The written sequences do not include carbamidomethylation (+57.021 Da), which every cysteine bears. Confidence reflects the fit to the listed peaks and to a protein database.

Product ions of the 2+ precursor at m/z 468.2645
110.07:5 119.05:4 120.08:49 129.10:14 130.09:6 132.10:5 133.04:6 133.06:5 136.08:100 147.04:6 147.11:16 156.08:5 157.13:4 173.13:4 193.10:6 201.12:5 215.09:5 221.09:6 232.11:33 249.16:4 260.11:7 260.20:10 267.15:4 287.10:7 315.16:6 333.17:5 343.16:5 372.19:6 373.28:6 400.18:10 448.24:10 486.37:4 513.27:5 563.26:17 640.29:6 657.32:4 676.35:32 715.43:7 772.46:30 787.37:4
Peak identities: y1 +K (147.11) | y2 +L (260.20) | y3 +I (373.28) | y4 +I (486.37) | y6 +ND (715.43) | y7 +G (772.46) | b2 +YG (221.09) | y1-H2O (129.10) | y1-NH3 (130.09) | a2 (193.10) | int GND (287.10) | int NDI (343.16) | int GNDI (400.18) | Imm-Y (136.08)
Call: YGNDIILK (almost certain)
Mods: none
Elemental formula: C43H70N10O13
Calculated mass: 934.5124 Da
Mass error: +2.2 ppm
Matched intensity: 48%
Backbone bonds with an ion: 6 of 7
Neutral mass: 934.514 Da
Specificity: one end was not made by the enzyme

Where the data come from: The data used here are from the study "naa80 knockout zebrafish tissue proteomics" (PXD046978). Material from Danio rerio was analysed. Zebrafish carrying CRISPR knockout alleles of naa80, the actin N-terminal acetyltransferase, were used to test whether Naa80 acetylates actins in vivo. Skeletal muscle, heart and gut from wild-type, heterozygous and homozygous (two allele) adult fish were analysed by shotgun proteomics to read actin N-terminal acetylation status. The peptides result from digestion with trypsin. Acquisition details: instrument Orbitrap Exploris 480, fragmentation HCD.